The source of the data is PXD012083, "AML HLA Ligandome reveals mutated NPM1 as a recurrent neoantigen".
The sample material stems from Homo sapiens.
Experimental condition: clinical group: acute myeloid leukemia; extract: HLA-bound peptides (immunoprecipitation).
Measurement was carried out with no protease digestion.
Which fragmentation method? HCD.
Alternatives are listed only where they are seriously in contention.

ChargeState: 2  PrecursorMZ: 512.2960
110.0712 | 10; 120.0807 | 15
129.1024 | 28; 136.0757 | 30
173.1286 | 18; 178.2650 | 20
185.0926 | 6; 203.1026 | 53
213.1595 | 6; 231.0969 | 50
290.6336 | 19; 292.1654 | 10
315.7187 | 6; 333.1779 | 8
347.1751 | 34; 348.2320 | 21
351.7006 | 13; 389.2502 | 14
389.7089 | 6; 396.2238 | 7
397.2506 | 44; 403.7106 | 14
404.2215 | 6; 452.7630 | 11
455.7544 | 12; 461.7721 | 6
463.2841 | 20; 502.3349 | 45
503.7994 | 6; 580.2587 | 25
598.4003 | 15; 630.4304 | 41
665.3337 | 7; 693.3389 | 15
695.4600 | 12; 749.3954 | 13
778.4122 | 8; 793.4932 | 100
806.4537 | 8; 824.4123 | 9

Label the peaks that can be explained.
* 136.0757 = imm. Y
* 203.1026 = a2
* 231.0969 = b2
* 292.1654 = int YK
* 315.7187 = y5^2+
* 389.2502 = y3
* 396.2238 = b6^2+
* 397.2506 = y6^2+
* 452.7630 = y7-H2O^2+
* 461.7721 = y7^2+
* 502.3349 = y4
* 630.4304 = y5
* 793.4932 = y6

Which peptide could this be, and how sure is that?
TEYKLRTL 99%

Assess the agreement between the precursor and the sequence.
The error is +1.4 ppm relative to the theoretical m/z of 512.2953.

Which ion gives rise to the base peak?
The ion y6 gives the peak at m/z 793.4932; it corresponds to the last 6 residues (YKLRTL), charge 1+.

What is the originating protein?
Tyrosine-protein phosphatase non-receptor type 6 (PTPN6, P29350), residues 388 to 395.